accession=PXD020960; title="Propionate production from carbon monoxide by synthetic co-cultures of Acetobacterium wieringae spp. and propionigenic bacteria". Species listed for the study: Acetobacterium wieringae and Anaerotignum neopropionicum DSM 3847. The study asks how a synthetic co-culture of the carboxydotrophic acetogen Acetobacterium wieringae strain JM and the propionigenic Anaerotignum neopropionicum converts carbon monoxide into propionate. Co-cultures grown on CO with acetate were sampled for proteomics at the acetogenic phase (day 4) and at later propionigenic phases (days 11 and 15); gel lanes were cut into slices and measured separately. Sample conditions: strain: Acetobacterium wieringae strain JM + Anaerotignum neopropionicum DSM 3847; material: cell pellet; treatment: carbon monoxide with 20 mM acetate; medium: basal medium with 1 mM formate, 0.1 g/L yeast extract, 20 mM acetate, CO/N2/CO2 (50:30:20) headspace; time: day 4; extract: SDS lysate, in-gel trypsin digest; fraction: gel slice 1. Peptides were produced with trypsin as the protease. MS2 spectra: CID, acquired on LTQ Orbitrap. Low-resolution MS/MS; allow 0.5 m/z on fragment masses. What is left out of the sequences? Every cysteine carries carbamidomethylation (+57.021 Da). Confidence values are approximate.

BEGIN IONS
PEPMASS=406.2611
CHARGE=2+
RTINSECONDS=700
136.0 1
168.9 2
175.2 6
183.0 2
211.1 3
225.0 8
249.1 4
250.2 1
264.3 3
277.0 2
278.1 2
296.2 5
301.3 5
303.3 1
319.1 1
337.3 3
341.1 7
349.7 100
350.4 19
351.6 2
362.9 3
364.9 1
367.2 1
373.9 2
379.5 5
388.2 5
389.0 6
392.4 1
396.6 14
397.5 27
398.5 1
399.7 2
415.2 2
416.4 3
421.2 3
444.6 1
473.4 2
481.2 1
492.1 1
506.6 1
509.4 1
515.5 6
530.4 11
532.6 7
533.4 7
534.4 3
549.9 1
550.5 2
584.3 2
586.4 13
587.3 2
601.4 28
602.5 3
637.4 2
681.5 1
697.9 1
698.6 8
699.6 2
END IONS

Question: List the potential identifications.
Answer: LPANLKR, probability 0.99

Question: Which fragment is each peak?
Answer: 175.2: y1 | 416.4: y3 | 530.4: y4 | 601.4: y5 | 301.3: y5²⁺ | 698.6: y6 | 349.7: y6²⁺ | 211.1: b2 | 637.4: b6 | 264.3: b3-H2O | 397.5: prec-H2O²⁺ | 602.5: y5+i | 699.6: y6+i

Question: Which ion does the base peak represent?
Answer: m/z 349.7 is identified as y6²⁺, representing the last 6 residues (PANLKR), charge 2+.

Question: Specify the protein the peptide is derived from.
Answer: Pyruvate:ferredoxin oxidoreductase (nifJ_3, A0A136WEC6, Anaerotignum neopropionicum), residues 525 to 531.